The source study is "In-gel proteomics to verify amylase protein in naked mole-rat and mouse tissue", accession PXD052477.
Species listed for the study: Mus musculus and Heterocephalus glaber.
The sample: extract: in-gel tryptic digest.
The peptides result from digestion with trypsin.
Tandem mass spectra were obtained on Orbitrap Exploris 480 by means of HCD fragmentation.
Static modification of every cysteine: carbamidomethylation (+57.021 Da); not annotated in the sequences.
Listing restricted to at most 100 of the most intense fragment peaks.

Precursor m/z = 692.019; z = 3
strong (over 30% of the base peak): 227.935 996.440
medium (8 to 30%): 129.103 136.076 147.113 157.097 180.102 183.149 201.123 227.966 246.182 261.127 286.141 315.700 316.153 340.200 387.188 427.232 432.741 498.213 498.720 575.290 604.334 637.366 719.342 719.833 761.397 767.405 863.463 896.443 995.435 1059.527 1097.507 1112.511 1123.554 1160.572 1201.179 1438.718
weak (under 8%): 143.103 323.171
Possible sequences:
1) SPNKPLPEVTDEYKN(deam)DVK, probability 0.90
Molecular formula: C91H144N22O33
Theoretical neutral mass: 2073.0266 Da
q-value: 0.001
Measured neutral mass: 2073.035 Da
Labelled peaks: 719.342 y12++, 129.103 y1-H2O, 246.182 y2, 147.113 y1, 1112.511 y9, 896.443 y7, 427.232 b4, 767.405 y6, 863.463 b8, 340.200 int PNK, 637.366 b6, 157.097 a2, 316.153 int VTD, 136.076 immonium Y, 604.334 y5